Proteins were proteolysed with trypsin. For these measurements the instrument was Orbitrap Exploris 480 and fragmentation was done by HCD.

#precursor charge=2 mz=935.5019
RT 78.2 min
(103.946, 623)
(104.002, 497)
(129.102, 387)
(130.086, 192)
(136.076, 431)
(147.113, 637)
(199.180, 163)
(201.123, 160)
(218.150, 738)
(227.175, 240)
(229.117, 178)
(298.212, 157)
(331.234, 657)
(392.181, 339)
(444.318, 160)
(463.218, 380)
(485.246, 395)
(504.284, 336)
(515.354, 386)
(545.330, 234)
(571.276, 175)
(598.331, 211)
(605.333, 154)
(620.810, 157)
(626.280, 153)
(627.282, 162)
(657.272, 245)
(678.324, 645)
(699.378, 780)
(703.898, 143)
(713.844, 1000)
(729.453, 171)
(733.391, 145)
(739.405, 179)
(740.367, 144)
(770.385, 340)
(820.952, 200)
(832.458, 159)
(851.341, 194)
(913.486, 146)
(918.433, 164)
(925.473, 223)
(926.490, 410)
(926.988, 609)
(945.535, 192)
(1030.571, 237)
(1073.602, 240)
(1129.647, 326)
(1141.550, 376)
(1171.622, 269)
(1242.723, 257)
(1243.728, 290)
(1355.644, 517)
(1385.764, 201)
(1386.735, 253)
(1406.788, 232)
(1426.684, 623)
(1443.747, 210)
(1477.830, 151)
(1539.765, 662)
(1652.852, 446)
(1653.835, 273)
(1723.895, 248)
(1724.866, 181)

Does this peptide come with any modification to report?
No.

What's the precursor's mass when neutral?
1868.989 Da, obtained as 2 × (m/z − 1.00728).

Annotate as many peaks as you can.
{"713.844": "b13²⁺", "699.378": "b6", "218.150": "y2", "1539.765": "b14", "331.234": "y3", "678.324": "b12²⁺", "147.113": "y1", "1426.684": "b13", "926.988": "parent-NH3²⁺", "1355.644": "b12", "1652.852": "b15", "926.490": "parent-H2O²⁺", "485.246": "b4", "129.102": "y1-H2O", "515.354": "y5", "1141.550": "b10", "770.385": "b14²⁺", "1171.622": "y11", "1723.895": "b16", "657.272": "internal PETDVD", "227.175": "internal IL", "925.473": "b8", "598.331": "b5", "1385.764": "y13", "130.086": "y1-NH3", "571.276": "b10²⁺", "729.453": "y7", "199.180": "internal IL-CO", "201.123": "y2-NH3", "444.318": "y4", "298.212": "internal AIL", "620.810": "b11²⁺"}

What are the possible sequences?
#1 NRVDLTPETDVDAILAK (very high)
Probably mixed in: DLYAYLVQNNKPTSLK (2+), giving b2 229.117, b3 392.181, b4 463.218, y5 545.330, b5 626.280